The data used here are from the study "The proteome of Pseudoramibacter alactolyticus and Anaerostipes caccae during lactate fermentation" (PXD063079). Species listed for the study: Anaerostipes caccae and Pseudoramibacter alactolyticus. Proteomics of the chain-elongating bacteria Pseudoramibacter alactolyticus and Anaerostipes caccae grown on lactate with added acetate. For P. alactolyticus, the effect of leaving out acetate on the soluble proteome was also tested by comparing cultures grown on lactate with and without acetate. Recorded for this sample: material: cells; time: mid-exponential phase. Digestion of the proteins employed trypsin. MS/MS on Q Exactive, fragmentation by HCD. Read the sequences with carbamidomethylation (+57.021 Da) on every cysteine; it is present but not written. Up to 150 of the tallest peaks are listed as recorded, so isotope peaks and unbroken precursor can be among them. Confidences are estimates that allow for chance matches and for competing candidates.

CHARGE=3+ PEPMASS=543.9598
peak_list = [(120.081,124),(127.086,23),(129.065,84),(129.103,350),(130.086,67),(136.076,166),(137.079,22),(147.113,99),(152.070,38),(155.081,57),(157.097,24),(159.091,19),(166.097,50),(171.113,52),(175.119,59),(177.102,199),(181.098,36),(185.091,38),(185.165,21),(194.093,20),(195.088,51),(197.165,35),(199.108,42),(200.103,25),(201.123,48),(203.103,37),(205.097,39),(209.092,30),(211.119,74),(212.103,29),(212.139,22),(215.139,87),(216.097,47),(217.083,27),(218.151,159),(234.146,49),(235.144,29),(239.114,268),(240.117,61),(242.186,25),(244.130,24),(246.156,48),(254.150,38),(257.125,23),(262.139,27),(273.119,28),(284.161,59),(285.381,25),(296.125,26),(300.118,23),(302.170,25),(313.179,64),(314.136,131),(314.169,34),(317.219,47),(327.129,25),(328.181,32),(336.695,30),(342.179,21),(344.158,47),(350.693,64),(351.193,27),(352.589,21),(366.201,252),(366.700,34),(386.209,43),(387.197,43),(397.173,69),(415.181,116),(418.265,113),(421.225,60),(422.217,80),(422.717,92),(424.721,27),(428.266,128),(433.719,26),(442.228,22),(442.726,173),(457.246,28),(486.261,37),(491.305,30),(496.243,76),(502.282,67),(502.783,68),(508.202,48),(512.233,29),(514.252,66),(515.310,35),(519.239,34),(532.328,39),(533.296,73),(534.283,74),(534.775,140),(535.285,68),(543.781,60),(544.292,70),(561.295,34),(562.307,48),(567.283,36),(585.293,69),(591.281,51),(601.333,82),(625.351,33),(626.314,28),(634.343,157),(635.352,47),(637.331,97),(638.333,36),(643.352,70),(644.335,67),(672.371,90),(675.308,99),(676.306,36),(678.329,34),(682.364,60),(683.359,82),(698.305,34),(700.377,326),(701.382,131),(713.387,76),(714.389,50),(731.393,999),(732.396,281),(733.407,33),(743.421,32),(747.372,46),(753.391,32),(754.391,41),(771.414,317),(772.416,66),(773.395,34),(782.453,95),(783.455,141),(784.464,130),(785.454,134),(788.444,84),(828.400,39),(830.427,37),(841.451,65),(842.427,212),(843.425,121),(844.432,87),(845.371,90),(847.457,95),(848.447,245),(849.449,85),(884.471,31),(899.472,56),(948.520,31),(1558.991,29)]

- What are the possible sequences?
  KWLSQGAQPTDTVAK
Match confidence: 0.99

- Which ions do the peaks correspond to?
  m/z 731.393: y7
m/z 129.103: y1-H2O
m/z 700.377: b6
m/z 771.414: b7
m/z 732.396: y7+i
m/z 366.201: y7^2
m/z 842.427: y8-NH3
m/z 218.151: y2
m/z 634.343: y6
m/z 701.382: b6+i
m/z 314.136: PTD internal
m/z 428.266: b3
m/z 843.425: y8-NH3+i
m/z 415.181: PTDT internal
m/z 418.265: y4
m/z 147.113: y1
m/z 844.432: y8-NH3+2i
m/z 129.065: GA internal
m/z 713.387: y7-H2O
m/z 533.296: y5
m/z 643.352: b5
m/z 130.086: y1-NH3
m/z 514.252: PTDTV internal
m/z 772.416: b7+i
m/z 313.179: b5-H2O^2
m/z 350.693: b6^2
m/z 421.225: y8-H2O^2
m/z 682.364: b6-H2O
m/z 899.472: b8
m/z 171.113: VA internal
m/z 714.389: y7-H2O+i
m/z 201.123: y2-NH3
m/z 317.219: y3
m/z 344.158: SQGA internal
m/z 216.097: SQ internal
m/z 635.352: y6+i
m/z 386.209: b7^2
m/z 199.108: PT internal
m/z 754.391: b7-NH3
m/z 181.098: PT-H2O internal
m/z 366.700: y7^2+i
m/z 625.351: b5-H2O
m/z 743.421: a7
m/z 273.119: SQG internal
m/z 351.193: b6^2+i
m/z 217.083: TD internal
m/z 296.125: PTD-H2O internal
m/z 200.103: AQ internal
m/z 257.125: QGA internal
m/z 342.179: b6-NH3^2
m/z 159.091: imm(W)

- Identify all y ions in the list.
  y1, y2, y3, y4, y5, y6 and y7.

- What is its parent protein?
  Small ribosomal subunit protein bS16 (rpsP, B0MJ60, Anaerostipes caccae), residues 63 to 77.